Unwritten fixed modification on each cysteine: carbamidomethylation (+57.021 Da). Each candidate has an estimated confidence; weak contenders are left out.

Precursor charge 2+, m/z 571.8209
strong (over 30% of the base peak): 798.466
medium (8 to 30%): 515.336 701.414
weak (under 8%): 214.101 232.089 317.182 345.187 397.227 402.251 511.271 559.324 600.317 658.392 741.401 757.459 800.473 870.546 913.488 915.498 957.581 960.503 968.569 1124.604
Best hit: SSGLPWLGLGR (confidence 0.99)
Mods: none
Elemental formula: C52H83N15O14
Cleavages seen: 6 of 10
Neutral mass: 1141.627 Da
Order taken from the database: G8-R11
Peak annotations: y4 = 402.251, y5 = 515.336, y6 = 701.414, y7 = 798.466, y9 = 968.569, b3 = 232.089, b7 = 741.401, internal LPW = 397.227
Another precursor seems to contribute: WSLVVGDIVR, charge 2, m/z 572.33; its peaks: y5 = 559.324, y6 = 658.392, y7 = 757.459, y8 = 870.546, y9 = 957.581

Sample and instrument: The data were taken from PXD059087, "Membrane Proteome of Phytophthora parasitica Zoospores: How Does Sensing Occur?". Origin (species): Phytophthora nicotianae. Sample conditions: material: zoospore flagella membrane fraction; time: zoospore stage; medium: V8 liquid medium, then 2% water agar for 7 days, zoospores released in water; extract: membrane-enriched (Mem-PER), SDS-PAGE gel band in-gel tryptic digest. Proteins were proteolysed with trypsin. Instrument | timsTOF Pro.